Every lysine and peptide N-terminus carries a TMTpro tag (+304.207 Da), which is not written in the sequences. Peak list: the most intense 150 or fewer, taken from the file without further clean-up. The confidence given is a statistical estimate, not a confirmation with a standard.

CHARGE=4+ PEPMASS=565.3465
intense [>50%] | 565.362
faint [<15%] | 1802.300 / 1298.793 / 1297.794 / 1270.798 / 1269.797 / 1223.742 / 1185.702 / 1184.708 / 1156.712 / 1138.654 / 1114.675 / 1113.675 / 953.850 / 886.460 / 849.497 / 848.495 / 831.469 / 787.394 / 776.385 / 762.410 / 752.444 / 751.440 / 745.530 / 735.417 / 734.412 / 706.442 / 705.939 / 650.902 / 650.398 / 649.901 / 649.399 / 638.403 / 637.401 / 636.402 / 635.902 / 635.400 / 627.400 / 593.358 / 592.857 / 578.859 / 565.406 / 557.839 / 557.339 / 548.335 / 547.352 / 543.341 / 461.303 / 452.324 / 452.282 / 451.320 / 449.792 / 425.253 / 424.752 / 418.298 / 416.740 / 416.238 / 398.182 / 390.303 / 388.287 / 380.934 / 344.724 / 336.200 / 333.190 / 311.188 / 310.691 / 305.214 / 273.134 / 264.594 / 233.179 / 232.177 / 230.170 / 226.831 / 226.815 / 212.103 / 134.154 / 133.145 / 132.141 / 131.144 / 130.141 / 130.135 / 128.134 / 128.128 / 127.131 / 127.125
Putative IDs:
#1 RVQPINTALIPNWK	0.99
PTMs: only the fixed ones | Formula: C92[13C]14H174N24[15N]4O25 | Cleavages seen: 9 of 13 | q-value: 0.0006 | Residues the ladder does not order: R1-Q3, P4-I5, N6-T7
Peak assignments:
127.125  reporter
127.131  reporter
128.128  reporter
128.134  reporter
130.135  reporter
130.141  reporter
131.144  reporter
132.141  reporter
133.145  reporter
134.154  reporter
212.103  int(PN)
305.214  intact tag
310.691  y2-NH3 2+
344.724  b3 2+
398.182  int(PNW)
416.238  y4-NH3 2+
416.740  y4-NH3 2+ iso1
424.752  y4 2+
425.253  y4 2+ iso1
449.792  b5 2+
451.320  y1
452.324  y1 iso1
548.335  b7-H2O 2+
557.339  b7 2+
557.839  b7 2+ iso1
592.857  b8 2+
593.358  b8 2+ iso1
637.401  y2
638.403  y2 iso1
649.399  b9 2+
649.901  b9 2+ iso1
650.398  b9 2+ iso2
650.902  b9 2+ iso3
705.939  b10 2+
706.442  b10 2+ iso1
734.412  y3-NH3
735.417  y3-NH3 iso1
751.440  y3
752.444  y3 iso1
831.469  y4-NH3
848.495  y4
849.497  y4 iso1
1113.675  b7
1114.675  b7 iso1
1156.712  a8
1184.708  b8
1185.702  b8 iso1
1269.797  a9
1270.798  a9 iso1
1297.794  b9
1298.793  b9 iso1

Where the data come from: Protein digestion was performed with trypsin. Instrument for these spectra: Orbitrap Fusion Lumos.